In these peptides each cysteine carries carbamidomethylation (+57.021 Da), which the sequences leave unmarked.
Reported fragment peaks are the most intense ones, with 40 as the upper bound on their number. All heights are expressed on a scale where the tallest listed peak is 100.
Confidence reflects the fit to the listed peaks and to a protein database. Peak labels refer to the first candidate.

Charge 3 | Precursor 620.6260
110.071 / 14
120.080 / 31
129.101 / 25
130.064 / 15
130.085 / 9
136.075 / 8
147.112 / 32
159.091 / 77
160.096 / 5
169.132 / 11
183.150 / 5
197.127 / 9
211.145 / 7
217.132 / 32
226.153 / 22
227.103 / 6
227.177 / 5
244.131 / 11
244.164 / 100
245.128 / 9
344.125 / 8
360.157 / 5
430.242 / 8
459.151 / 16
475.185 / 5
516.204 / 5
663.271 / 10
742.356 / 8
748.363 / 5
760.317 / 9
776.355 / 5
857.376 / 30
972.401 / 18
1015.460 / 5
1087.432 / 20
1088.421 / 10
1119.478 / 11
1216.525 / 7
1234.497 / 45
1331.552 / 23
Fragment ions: y1 (147.112), y2 (244.164), y3 (430.242), b2 (197.127), b14^2+ (857.376), y1-H2O (129.101), y1-NH3 (130.085), y2-H2O (226.153), a2 (169.132), internal-PF-CO (217.132), internal-PF (245.128), internal-PMD (344.125), internal-PMDD (459.151), internal-DDER (516.204), internal-PFDDER (760.317), immonium F (120.080), immonium W (159.091), immonium W M+1 (160.096)
Potential peptides: {"VPFDDERIPMDDWPK": "85%"}
Theoretical neutral mass: 1858.8560 Da; Precursor mass error: +0.1 ppm; Share of listed intensity explained: 64%; Bonds covered: 4 of 14; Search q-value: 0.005; Measured neutral mass: 1858.856 Da; Specificity: one end was not made by the enzyme

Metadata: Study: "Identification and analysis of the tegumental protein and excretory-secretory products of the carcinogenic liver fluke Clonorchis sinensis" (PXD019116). Species listed for the study: Rattus norvegicus and Clonorchis sinensis. Experimental condition: time: adult stage. Enzyme: trypsin. The spectra were recorded on LTQ Orbitrap Elite.